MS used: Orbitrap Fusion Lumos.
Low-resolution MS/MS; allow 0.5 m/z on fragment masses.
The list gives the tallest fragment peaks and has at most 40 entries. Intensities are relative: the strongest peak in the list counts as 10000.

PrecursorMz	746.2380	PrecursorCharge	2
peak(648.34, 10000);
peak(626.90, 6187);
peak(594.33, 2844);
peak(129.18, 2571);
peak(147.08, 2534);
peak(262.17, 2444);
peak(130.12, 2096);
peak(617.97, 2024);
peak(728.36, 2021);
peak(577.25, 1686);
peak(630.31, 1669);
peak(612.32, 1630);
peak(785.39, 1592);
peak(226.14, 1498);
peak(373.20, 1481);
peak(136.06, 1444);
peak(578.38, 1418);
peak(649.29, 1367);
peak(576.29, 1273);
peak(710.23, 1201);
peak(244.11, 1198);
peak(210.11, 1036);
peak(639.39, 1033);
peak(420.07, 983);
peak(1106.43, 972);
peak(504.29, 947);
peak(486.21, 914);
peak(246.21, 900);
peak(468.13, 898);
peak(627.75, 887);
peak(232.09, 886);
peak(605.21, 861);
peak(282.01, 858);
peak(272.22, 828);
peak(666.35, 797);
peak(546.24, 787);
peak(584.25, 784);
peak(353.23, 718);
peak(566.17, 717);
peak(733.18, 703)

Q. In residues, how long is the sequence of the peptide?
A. 13 residues long.

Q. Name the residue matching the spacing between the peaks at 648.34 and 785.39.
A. Observed difference: 137.05. Matching residue: histidine (H). Residue mass: 137.06.

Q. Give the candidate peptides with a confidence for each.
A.
1. AS(ph)S(ph)DADHGAEEDK: confident

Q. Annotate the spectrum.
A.
- y1-H2O, 129.18
- y1, 147.08
- y2-H2O, 244.11
- y2, 262.17
- y3-H2O, 373.20
- y9++, 486.21
- y11++, 626.90
- y6-H2O, 630.31
- y6, 648.34
- y6 isotope, 649.29
- y7, 785.39